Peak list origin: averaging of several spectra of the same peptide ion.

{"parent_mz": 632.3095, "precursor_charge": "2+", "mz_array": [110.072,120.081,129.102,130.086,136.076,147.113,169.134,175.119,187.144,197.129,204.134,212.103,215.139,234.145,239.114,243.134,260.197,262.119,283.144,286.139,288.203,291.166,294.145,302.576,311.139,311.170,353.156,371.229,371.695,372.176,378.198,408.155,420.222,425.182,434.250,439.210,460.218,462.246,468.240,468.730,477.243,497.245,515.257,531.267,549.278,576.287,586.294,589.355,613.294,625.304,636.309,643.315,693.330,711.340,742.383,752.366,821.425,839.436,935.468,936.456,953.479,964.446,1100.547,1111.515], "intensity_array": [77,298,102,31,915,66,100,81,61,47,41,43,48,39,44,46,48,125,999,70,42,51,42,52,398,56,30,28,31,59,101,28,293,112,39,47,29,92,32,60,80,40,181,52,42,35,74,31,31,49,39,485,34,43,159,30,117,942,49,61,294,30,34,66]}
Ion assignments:
147.11  y1+
204.13  y2+
291.17  y3+
378.20  y4+
515.26  y5+
586.29  y6+
643.32  y7+
742.38  y8+
371.70  y8++
839.44  y9+
420.22  y9++
953.48  y10+
477.24  y10++
1100.55  y11+
311.14  b2+
425.18  b3+
129.10  y1-H2O+
130.09  y1-NH3+
497.25  y5-H2O+
625.30  y7-H2O+
821.43  y9-H2O+
935.47  y10-H2O+
936.46  y10-NH3+
468.24  y10-H2O++
468.73  y10-NH3++
408.16  b3-NH3+
283.14  a2+
169.13  internal-PV-CO
197.13  internal-PV
212.10  internal-NP
262.12  internal-FN
311.17  internal-NPV
353.16  internal-GAHS
462.25  internal-PVGAH
549.28  internal-PVGAHS
110.07  imm(H)
120.08  imm(F)
136.08  imm(Y)
Matches:
1. YFNPVGAHSSGK: 0.99
Mods: none
Calculated monoisotopic mass: 1262.6044 Da
Bond coverage: 11 of 11
Residues the ladder does not order: none

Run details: Organism of origin: Escherichia coli. Fragmentation was done with HCD.